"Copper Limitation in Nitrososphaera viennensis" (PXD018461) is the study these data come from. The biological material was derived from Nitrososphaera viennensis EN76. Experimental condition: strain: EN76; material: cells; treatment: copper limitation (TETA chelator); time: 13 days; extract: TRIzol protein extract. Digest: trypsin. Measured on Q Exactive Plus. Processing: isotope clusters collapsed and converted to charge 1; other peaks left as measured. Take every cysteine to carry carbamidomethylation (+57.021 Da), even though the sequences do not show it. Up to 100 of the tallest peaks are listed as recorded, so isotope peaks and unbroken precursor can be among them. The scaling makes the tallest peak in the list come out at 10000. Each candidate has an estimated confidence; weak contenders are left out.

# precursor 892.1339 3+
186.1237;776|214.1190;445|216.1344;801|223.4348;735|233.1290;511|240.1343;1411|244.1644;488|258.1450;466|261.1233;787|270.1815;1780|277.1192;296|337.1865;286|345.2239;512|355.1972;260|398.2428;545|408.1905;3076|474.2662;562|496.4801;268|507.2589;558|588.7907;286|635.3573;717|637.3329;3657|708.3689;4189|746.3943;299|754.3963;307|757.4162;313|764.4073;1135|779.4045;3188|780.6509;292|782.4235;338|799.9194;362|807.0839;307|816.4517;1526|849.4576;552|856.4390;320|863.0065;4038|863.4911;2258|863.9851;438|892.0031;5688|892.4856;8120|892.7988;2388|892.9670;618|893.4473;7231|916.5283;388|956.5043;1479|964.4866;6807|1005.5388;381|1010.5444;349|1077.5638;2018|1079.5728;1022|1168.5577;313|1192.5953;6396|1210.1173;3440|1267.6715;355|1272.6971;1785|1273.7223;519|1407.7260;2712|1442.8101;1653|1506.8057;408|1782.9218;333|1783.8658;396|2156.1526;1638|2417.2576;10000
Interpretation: [Acetyl]-SKPYFVKFEVSKDLANAAYEAVR
Probability correct: 98%
Modified residues: acetylation on the N-terminus
Monoisotopic mass: 2673.3803 Da
Precursor error: -0.1 ppm
Bonds covered: 15 of 22
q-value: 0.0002
Protein: Large ribosomal subunit protein eL8 (rpl7ae, A0A060HL12)
Taxon: Nitrososphaera viennensis
Order not fixed by the main ion series: S1-K2, Y4-F5, F8-E9, S11-K12, A15-N16, A21-R23
Peak assignments: 216.1344 internal SK; 233.1290 internal PY-CO; 240.1343 b2-H2O; 258.1450 b2; 261.1233 internal PY; 277.1192 internal FE; 337.1865 b3-H2O; 345.2239 y3; 355.1972 b3; 408.1905 internal PYF; 474.2662 y4; 507.2589 internal PYFV; 635.3573 internal PYFVK; 637.3329 y5; 708.3689 y6; 746.3943 b6-H2O; 764.4073 b6; 779.4045 y7; 782.4235 internal PYFVKF; 964.4866 y9; 1005.5388 y18^2; 1010.5444 b18-H2O^2; 1077.5638 y10; 1192.5953 y11; 1267.6715 b10; 1407.7260 y13; 1506.8057 y14; 1782.9218 y16; 2417.2576 y21